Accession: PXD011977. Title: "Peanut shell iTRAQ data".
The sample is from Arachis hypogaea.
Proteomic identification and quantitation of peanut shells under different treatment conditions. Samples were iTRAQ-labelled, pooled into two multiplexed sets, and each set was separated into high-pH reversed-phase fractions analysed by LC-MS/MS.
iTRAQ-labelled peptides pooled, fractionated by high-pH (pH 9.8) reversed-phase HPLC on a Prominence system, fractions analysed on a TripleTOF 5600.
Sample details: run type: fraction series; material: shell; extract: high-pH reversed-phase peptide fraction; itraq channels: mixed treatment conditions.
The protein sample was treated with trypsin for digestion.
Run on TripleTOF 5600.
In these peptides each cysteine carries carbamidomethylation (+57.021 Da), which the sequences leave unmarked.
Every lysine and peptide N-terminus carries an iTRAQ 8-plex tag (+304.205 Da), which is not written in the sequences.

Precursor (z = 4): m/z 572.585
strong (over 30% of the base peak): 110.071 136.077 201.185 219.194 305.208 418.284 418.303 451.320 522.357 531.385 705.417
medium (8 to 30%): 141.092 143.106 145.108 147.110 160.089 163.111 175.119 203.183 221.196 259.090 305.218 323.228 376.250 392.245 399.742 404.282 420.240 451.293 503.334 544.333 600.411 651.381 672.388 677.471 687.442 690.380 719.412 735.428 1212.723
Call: ILSSIEQKEEAK [99%]
Chemical formula: C80[13C]21H175N24[15N]3O31
Calculated monoisotopic mass: 2286.3563 Da
Bonds covered: 7 of 11
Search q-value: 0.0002
Organism: Arachis hypogaea
Neutral mass: 2286.311 Da
Residues whose order the peaks leave open: S3-I5, E6-Q7, K8-E9
Annotated peaks: 451.320 y1; 522.357 y2; 651.381 y3; 1212.723 y5; 735.428 y7++; 418.303 b1; 531.385 b2; 600.411 b3-H2O; 687.442 b4-H2O; 305.218 intact tag